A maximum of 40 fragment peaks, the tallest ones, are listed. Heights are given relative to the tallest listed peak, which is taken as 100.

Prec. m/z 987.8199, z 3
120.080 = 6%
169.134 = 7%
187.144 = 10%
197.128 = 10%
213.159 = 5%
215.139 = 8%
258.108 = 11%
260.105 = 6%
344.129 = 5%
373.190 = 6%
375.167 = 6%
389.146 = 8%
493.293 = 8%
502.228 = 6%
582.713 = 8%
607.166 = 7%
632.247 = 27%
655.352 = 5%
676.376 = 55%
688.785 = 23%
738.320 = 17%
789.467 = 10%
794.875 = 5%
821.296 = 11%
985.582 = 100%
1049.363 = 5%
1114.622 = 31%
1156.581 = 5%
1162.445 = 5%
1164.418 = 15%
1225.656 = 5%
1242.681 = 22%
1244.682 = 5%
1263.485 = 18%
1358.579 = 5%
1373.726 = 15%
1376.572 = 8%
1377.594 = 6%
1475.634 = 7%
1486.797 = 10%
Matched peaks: 985.582 = y9, 676.376 = y6, 1114.622 = y10, 1242.681 = y11, 1263.485 = b11, 1373.726 = y12, 1164.418 = b10, 258.108 = int(QE), 821.296 = b7, 187.144 = a2, 197.128 = b2-H2O, 789.467 = y7, 1486.797 = y13, 389.146 = int(MQE), 215.139 = b2, 493.293 = y9 2+, 1376.572 = b12, 1475.634 = b13, 260.105 = int(MQ), 373.190 = int(LMQ), 502.228 = int(LMQE), 120.080 = imm. F, 375.167 = b3, 344.129 = int(DPM), 1225.656 = y11-NH3, 213.159 = int(VL), 655.352 = int(PMDVLV)
Proposed peptides:
- TIC[Carbamidomethyl]EDSDPMDVLVLMQEPVLPGSFLR [99%]
Mods: carbamidomethylation on C3; Share of listed intensity explained: 77%; Neutral mass: 2960.438 Da; Order taken from the database: T1-I2, E4-D7, P8-D10, P18-V19, P21-R26

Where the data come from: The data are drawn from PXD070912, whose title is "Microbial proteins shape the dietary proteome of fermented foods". Sample details: material: tempeh; extract: SDS lysate, S-Trap tryptic peptides. Peptides were produced with trypsin as the protease. Mass spectrometer Orbitrap Exploris 480, fragmentation HCD.